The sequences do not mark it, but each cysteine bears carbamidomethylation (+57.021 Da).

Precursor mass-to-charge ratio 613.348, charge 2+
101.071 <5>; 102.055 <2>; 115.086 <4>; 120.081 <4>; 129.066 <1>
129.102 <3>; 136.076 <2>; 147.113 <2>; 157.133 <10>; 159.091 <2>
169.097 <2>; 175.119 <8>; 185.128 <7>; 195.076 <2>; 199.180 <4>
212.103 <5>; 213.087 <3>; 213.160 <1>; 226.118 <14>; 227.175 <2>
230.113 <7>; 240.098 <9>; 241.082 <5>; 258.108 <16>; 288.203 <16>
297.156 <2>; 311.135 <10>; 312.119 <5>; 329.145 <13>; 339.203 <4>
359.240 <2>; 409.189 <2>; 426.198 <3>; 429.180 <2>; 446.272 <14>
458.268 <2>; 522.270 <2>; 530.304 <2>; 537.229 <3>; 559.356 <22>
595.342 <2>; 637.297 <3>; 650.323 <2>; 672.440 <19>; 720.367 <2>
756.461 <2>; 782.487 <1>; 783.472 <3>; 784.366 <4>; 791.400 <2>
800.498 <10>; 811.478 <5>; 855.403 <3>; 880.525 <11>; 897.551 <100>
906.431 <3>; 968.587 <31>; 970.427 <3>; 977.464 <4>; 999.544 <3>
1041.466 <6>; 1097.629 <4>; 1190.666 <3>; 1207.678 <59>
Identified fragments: 101.071 a1+ | 102.055 imm(E) | 157.133 int. AL-CO | 169.097 int. AP | 175.119 y1+ | 185.128 int. AL | 199.180 int. II-CO | 226.118 int. PQ | 227.175 int. II | 230.113 a2+ | 240.098 b2-H2O+ | 241.082 b2-NH3+ | 258.108 b2+ | 288.203 y2+ | 297.156 int. APQ | 311.135 b3-H2O+ | 312.119 b3-NH3+ | 329.145 b3+ | 339.203 int. PQI | 359.240 y3+ | 426.198 b4+ | 446.272 y4+ | 537.229 b5-NH3+ | 559.356 y5+ | 672.440 y6+ | 782.487 y7-H2O+ | 783.472 y7-NH3+ | 800.498 y7+ | 880.525 y8-NH3+ | 897.551 y8+ | 968.587 y9+ | 1097.629 y10+
ID: QEAPQIISALR
Probability: 99%
Other contenders: nothing close
PTMs: none
Molecular formula: C53H92N16O17
Calculated monoisotopic mass: 1224.6826 Da
Intensity explained: 72%
Observed mass: 1224.681 Da
Order not shown by the fragments: none

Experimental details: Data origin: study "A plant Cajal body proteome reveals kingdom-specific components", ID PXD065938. This one is from Nicotiana benthamiana. Sample details: material: leaf nuclear fractions and isolated Cajal bodies; extract: fluorescence-activated sorted nuclei and particles, crosslink reversed; method: label-free, Orbitrap Exploris 480, top20 HCD; pooled peak list. Digestion enzyme: trypsin. The software merged each recognised isotope cluster into one peak at charge 1.